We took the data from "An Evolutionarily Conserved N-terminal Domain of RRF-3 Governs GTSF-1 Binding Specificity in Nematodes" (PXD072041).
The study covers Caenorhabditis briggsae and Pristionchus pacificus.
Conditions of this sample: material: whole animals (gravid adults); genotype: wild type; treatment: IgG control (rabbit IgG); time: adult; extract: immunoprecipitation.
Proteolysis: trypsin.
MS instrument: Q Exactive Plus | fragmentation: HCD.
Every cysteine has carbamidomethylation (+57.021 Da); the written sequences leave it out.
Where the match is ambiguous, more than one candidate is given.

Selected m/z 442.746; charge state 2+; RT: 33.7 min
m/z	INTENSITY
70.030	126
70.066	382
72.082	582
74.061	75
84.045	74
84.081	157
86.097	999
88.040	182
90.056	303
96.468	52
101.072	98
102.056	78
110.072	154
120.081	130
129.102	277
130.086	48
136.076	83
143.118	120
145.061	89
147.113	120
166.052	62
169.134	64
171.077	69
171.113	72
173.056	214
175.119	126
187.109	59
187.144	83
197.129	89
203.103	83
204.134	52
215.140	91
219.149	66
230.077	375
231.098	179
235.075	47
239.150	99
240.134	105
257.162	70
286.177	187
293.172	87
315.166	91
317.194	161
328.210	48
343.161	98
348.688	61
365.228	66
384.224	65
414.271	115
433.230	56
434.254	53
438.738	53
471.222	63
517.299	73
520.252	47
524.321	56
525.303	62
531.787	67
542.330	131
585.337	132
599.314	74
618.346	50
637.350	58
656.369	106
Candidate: DGGLQKPVA (prob. 0.99)
Modifications: none
Elemental formula: C38H65N11O13
Bonds covered: 7 of 8
Protein match: Carboxypeptidase (WBGene00090070, A0A2A6BFV7)
Protein positions: 1050-1058
Observed mass: 883.477 Da
Residues the ladder does not order: D1-G2
Ions assigned:
* 90.056 = y1
* 286.177 = y3
* 414.271 = y4
* 542.330 = y5
* 328.210 = y6(2+)
* 173.056 = b2
* 230.077 = b3
* 343.161 = b4
* 471.222 = b5
* 599.314 = b6
* 348.688 = b7(2+)
* 171.113 = y2-H2O
* 525.303 = y5-NH3
* 88.040 = a1
* 145.061 = a2
* 315.166 = a4
* 169.134 = internal PV-CO
* 197.129 = internal PV
* 257.162 = internal QK
* 70.066 = imm(P)
* 72.082 = imm(V)
* 84.045 = imm(Q-NH3)
* 84.081 = imm(K-NH3)
* 86.097 = imm(L/I)
* 101.072 = imm(Q)